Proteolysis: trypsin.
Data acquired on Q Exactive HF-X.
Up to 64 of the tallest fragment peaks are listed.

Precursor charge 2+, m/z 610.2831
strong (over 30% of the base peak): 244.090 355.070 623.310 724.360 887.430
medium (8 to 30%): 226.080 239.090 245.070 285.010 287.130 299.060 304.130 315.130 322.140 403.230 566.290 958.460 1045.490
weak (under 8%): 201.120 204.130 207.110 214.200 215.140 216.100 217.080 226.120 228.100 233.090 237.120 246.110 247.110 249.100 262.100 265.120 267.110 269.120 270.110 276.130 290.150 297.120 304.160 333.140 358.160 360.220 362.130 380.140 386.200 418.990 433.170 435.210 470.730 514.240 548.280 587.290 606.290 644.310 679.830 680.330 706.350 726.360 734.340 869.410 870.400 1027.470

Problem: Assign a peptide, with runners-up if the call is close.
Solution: SSSAYTGYVER [99%]

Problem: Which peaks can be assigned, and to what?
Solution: 304.160 y2, 403.230 y3, 566.290 y4, 623.310 y5, 724.360 y6, 887.430 y7, 958.460 y8, 1045.490 y9, 262.100 b3, 333.140 b4, 287.130 y2-NH3, 386.200 y3-NH3, 548.280 y4-H2O, 606.290 y5-NH3, 706.350 y6-H2O, 869.410 y7-H2O, 870.400 y7-NH3, 435.210 y7-H2O 2+, 470.730 y8-H2O 2+, 1027.470 y9-H2O, 514.240 y9-H2O 2+, 244.090 b3-H2O, 315.130 b4-H2O, 304.130 internal SAY-H2O, 322.140 internal SAY